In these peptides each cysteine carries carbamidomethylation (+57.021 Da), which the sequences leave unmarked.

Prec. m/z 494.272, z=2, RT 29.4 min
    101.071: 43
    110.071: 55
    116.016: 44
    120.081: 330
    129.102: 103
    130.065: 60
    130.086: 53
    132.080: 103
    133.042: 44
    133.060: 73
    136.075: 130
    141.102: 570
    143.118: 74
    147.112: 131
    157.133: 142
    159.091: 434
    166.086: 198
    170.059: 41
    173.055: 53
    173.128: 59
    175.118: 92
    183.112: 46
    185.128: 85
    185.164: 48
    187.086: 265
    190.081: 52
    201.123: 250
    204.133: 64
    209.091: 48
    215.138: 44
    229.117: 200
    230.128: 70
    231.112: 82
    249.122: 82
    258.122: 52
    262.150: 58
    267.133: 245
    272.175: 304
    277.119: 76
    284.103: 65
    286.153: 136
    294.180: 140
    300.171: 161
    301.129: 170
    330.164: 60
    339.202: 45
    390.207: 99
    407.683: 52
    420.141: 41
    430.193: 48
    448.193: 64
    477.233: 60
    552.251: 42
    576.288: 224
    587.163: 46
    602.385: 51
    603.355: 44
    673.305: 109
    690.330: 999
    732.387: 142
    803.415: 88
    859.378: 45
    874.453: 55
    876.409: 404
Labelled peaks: 129.102 y(1)-18, 130.086 y(1)-17, 147.112 y(1), 157.133 a(2), 185.128 b(2), 201.123 y(2)-17, 330.164 y(3)-17, 803.415 y(7), 874.453 y(8)
Proposed sequence: LADLLDEAK, 85%
Modifications: none | Elemental formula: C43H74N10O16 | Calculated mass: 986.5284 Da | Share of listed intensity explained: 12% | Bonds covered: 3 of 8 | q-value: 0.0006 | Measured neutral mass: 986.529 Da | Order not fixed by the main ion series: D3-A8

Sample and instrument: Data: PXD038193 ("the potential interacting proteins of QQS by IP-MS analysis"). Sample source (organism): Arabidopsis thaliana. The sample: material: anthers; time: flower stage 12-15; genotype: QQS overexpression (35S:QQS-GFP); extract: anti-GFP immunoprecipitation. Proteolysis: trypsin. Fragment spectra were generated by HCD and measured on LTQ.